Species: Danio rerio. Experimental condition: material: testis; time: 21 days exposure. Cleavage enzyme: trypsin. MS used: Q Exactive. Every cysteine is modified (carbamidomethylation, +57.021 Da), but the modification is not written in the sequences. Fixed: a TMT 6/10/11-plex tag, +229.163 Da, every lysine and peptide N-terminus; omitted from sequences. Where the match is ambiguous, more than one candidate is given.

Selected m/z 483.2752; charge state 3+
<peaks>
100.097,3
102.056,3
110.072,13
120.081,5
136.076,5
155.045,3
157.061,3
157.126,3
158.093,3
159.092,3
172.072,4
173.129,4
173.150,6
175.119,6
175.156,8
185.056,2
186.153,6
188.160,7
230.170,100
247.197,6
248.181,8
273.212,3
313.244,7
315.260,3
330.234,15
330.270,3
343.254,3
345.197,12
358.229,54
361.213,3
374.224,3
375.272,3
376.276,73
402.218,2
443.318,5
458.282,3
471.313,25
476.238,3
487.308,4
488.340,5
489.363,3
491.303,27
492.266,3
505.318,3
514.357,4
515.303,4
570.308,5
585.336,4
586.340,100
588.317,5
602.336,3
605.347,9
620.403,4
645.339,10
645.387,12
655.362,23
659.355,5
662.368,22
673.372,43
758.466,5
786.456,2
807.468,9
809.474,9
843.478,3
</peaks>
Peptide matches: {"QLDSLGNDK": "99%"}
Formula: C56[13C]8H108N14[15N]2O21
Calculated monoisotopic mass: 1446.8084 Da
Mass error: -3.2 ppm
Explained intensity: 70%
Cleavages seen: 8 of 8
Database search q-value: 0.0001
Species: Danio rerio
Stretches of unproven order: none
Annotated peaks:
376.276	y1+
491.303	y2+
605.347	y3+
662.368	y4+
358.229	b1+
471.313	b2+
586.340	b3+
673.372	b4+
786.456	b5+
843.478	b6+
588.317	y3-NH3+
645.339	y4-NH3+
655.362	b4-H2O+
330.234	a1+
443.318	a2+
758.466	a5+
172.072	int. GN
230.170	cleaved tag